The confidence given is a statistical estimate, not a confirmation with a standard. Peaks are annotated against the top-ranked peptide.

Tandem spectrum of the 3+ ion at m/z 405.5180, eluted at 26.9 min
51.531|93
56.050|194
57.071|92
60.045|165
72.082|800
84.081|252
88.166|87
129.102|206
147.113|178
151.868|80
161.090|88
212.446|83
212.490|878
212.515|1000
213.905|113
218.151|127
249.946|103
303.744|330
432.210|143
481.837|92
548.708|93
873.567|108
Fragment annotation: 147.11 = y1 +K, 218.15 = y2 +A, 432.21 = b4, 129.10 = y1-H2O, 60.05 = S immonium, 72.08 = V immonium, 84.08 = K-NH3 immonium
Putative peptide: DKTSVGM[Oxidation]M[Oxidation]DAK
Estimated probability: 0.90
Chemical formula: C47H83N13O20S2 | Theoretical neutral mass: 1213.5319 Da | Precursor error: +0.2 ppm | Intensity explained: 35% | Backbone bonds with an ion: 3 of 10 | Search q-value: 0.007 | Stretches of unproven order: D1-S4, V5-D9

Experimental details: The sample was taken from Fructobacillus tropaeoli. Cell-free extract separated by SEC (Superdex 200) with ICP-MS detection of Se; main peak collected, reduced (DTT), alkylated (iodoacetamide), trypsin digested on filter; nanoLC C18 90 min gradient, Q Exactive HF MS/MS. Recorded for this sample: strain: CRL 2034; material: cell-free extract; medium: MRSf; time: 24 h growth; extract: size-exclusion chromatography selenium peak fraction, trypsin digest. The peptides result from digestion with trypsin. The instrument in this experiment was Q Exactive HF; ions were fragmented by HCD.